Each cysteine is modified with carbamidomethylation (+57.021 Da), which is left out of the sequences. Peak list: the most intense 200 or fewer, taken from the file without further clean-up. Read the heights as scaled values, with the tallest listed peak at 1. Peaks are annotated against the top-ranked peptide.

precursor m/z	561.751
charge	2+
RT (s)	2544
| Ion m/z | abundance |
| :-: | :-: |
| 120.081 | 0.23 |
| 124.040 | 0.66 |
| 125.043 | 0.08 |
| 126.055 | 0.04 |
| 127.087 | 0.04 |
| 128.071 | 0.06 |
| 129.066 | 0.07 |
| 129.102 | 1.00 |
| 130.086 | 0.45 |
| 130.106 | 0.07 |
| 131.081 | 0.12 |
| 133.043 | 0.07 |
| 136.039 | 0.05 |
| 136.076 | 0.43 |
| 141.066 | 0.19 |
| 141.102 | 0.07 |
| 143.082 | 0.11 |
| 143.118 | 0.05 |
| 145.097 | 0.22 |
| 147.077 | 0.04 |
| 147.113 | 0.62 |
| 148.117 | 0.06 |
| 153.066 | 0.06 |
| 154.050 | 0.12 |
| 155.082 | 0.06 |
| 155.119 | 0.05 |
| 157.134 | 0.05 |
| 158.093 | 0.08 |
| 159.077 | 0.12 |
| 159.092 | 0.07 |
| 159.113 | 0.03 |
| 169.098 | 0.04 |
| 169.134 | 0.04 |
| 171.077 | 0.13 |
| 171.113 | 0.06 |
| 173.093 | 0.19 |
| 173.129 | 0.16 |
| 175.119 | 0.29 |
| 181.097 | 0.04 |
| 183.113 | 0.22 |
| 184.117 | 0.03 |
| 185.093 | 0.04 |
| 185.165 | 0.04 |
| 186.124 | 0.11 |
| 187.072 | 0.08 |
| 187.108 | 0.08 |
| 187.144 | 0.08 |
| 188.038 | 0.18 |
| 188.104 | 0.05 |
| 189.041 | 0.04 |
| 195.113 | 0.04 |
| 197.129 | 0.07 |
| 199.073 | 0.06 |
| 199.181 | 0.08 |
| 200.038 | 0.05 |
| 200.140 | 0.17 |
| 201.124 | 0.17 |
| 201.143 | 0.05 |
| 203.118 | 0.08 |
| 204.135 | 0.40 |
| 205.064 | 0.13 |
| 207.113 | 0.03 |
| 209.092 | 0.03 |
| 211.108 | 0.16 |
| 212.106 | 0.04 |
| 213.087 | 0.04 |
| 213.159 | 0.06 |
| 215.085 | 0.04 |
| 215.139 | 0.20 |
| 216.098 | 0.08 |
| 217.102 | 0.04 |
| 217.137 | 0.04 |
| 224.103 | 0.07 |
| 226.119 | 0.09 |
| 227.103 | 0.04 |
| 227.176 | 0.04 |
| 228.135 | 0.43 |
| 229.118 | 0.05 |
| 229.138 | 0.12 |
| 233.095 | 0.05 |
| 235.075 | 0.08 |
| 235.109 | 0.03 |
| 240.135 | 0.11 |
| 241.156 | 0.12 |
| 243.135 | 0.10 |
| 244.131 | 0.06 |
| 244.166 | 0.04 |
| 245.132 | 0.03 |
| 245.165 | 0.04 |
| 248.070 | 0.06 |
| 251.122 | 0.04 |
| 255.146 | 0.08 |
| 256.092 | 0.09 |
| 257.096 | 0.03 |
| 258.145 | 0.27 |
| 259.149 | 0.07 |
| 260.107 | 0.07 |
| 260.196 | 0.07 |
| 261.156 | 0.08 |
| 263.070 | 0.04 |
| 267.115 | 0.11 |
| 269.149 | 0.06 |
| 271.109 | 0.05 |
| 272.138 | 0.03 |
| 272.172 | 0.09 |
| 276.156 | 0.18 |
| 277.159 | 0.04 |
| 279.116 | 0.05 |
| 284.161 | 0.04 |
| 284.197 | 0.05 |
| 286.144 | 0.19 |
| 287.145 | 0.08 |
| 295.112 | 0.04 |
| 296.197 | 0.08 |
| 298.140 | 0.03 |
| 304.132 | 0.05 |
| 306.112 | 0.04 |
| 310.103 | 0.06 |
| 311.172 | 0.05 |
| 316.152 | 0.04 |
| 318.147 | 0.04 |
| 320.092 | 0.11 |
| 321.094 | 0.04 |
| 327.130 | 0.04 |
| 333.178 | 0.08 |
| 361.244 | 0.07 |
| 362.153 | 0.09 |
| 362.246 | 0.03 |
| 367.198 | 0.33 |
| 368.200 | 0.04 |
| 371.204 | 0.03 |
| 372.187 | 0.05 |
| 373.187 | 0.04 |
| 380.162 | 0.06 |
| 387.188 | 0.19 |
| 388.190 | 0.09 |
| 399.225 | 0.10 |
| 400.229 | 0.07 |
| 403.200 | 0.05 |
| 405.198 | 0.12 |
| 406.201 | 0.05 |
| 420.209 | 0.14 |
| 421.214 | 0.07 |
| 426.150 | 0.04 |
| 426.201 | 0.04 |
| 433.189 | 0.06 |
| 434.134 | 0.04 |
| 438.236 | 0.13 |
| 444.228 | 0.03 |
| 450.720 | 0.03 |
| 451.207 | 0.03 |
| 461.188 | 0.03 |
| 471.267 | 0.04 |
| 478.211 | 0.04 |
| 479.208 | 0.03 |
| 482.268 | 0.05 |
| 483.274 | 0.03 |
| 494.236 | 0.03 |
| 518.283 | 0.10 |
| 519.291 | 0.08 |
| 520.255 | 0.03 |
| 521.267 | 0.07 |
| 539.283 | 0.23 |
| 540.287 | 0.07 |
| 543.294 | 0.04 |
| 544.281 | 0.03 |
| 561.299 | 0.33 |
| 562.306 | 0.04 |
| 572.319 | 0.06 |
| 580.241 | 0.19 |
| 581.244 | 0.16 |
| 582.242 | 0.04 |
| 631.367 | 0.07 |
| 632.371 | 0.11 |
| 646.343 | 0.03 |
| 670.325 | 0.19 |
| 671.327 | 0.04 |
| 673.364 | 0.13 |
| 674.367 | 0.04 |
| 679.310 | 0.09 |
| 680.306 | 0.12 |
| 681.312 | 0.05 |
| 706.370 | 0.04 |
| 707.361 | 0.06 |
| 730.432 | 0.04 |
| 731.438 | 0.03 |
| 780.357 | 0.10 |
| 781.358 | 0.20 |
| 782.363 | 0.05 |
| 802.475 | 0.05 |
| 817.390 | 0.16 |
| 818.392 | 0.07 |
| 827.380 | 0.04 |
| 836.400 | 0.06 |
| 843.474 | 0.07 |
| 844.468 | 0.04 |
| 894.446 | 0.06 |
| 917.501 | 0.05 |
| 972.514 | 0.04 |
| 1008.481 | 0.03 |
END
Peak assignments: y1 +K at 147.11; y2 +G at 204.14; y3 +Y at 367.20; y4 +A at 438.24; y5 +T at 539.28; y6 +M at 670.33; y7 +F at 817.39; b2 +AS at 159.08; b3 +M[Oxidation] at 306.11; y1-H2O at 129.10; y1-NH3 at 130.09; y2-H2O at 186.12; y2-NH3 at 187.11; b2-H2O at 141.07; a2 at 131.08; internal-MTA at 304.13; internal-FMT-H2O at 362.15; internal-FMT at 380.16; internal-M[Oxidation]FM at 426.15; imm F at 120.08; imm Y at 136.08; y1-H2O M+1 at 130.11; y1 M+1 at 148.12; y3 M+1 at 368.20; y5 M+1 at 540.29; y6 M+1 at 671.33; y7 M+1 at 818.39
Best candidate: ASM[Oxidation]FMTAYGK 0.99
Modified residues: oxidation on M3; Calculated monoisotopic mass: 1121.4886 Da; Matched intensity: 28%; Order not fixed by the main ion series: A1-S2

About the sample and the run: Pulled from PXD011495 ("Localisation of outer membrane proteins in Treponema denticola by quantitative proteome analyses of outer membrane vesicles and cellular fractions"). The specimen is from Treponema denticola ATCC 35405. Experimental condition: strain: ATCC 35405. Protease used: trypsin. The instrument was Q Exactive, and the fragmentation method was HCD.